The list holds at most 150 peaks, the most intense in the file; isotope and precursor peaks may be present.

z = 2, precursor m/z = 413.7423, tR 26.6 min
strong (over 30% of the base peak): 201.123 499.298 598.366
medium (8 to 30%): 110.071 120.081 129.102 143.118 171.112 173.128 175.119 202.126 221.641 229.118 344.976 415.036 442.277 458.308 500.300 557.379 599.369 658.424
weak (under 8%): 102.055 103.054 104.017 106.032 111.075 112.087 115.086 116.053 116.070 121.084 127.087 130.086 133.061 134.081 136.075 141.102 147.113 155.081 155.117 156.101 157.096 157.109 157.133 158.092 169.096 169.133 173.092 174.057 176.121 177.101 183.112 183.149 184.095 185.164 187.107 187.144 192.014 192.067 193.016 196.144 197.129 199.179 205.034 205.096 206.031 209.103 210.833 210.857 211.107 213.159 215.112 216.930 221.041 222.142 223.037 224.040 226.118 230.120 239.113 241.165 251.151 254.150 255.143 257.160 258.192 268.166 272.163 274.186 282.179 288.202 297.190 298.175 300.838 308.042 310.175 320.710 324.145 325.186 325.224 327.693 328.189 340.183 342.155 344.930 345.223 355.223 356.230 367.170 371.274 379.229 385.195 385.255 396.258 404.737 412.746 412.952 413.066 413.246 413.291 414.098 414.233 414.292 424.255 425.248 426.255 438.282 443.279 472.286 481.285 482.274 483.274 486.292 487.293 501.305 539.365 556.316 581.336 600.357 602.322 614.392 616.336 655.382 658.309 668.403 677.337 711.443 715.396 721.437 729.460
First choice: DIVGPAVR
How sure: high
Mods: none | Molecular formula: C36H63N11O11 | Intensity explained: 58% | Bond coverage: 7 of 7 | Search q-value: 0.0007 | Measured neutral mass: 825.470 Da
Peak annotations: 112.09 immonium R-NH3 | 127.09 internal-GP-CO | 129.10 internal-VG-CO | 141.10 internal-PA-CO | 143.12 internal-AV-CO | 155.08 internal-GP | 157.10 internal-VG | 157.11 y1-H2O | 158.09 y1-NH3 | 169.10 internal-PA | 171.11 internal-AV | 175.12 y1 | 176.12 y1 13C | 185.16 internal-IV-CO | 201.12 a2 | 202.13 a2 13C | 211.11 b2-H2O | 213.16 internal-IV | 221.64 y4²⁺ | 222.14 y4²⁺ 13C | 226.12 internal-GPA | 229.12 b2 | 230.12 b2 13C | 254.15 internal-VGP | 257.16 y2-NH3 | 268.17 internal-PAV | 274.19 y2 | 310.18 b3-H2O | 325.19 internal-VGPA | 328.19 b3 | 345.22 y3 | 356.23 y7²⁺ | 404.74 precursor-H2O²⁺ | 425.25 y4-NH3 | 426.26 y4-NH3 13C | 442.28 y4 | 443.28 y4 13C | 482.27 y5-NH3 | 483.27 y5-NH3 13C | 499.30 y5 | 500.30 y5 13C | 501.31 y5 13C2 | 581.34 y6-NH3 | 598.37 y6 | 599.37 y6 13C | 711.44 y7

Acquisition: The digesting enzyme was trypsin. The experiment used Q Exactive HF as its mass spectrometer.